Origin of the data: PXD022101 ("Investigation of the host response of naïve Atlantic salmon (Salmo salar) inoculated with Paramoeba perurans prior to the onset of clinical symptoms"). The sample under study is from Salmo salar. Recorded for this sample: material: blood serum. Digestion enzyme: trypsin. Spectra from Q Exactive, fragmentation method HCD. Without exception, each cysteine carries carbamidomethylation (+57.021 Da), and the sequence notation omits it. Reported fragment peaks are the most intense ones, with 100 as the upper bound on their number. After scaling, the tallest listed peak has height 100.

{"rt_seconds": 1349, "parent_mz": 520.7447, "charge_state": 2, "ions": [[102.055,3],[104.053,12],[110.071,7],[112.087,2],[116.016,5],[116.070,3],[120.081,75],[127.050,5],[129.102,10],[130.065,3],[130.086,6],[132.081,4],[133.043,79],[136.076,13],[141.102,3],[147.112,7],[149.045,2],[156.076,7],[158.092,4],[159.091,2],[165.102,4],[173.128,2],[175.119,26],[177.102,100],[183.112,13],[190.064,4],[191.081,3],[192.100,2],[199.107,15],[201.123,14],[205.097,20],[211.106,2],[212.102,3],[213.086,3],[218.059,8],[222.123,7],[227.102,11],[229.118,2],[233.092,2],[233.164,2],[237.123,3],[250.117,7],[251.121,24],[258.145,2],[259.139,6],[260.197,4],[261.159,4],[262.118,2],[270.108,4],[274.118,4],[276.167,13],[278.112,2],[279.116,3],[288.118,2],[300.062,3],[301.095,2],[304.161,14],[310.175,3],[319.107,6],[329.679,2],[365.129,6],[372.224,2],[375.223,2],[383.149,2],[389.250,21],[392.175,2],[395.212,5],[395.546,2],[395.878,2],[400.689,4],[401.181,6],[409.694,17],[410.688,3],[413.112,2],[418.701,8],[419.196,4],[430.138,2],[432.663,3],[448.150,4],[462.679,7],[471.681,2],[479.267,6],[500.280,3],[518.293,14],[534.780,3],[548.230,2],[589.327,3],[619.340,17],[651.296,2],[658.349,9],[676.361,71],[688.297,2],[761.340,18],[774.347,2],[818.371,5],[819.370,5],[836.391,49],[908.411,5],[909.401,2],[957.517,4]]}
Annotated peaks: y1 at 175.119, y2 at 276.167, y3 at 389.250, y4 at 518.293, y5 at 619.340, y5^2 at 310.175, y6 at 676.361, y7 at 836.391, y7^2 at 418.701, b2 at 205.097, b3 at 365.129, y1-NH3 at 158.092, y2-NH3 at 259.139, y3-NH3 at 372.224, y4-H2O at 500.280, y6-H2O at 658.349, y6-H2O^2 at 329.679, y7-NH3 at 819.370, y7-H2O^2 at 409.694, a2 at 177.102, int(CG-CO) at 190.064, int(CG) at 218.059, int(GTE-H2O) at 270.108, int(GTE) at 288.118, int(CGT-H2O) at 301.095, int(CGT) at 319.107, int(CGTE) at 448.150, imm E at 102.055, imm R-NH3 at 112.087, imm F at 120.081, imm C(cam) at 133.043
Likeliest peptide: GFCGTELTR (confidence 0.99)
Modified residues: only the fixed ones; Calculated monoisotopic mass: 1039.4757 Da; Observed mass: 1039.475 Da; Stretches of unproven order: G1-F2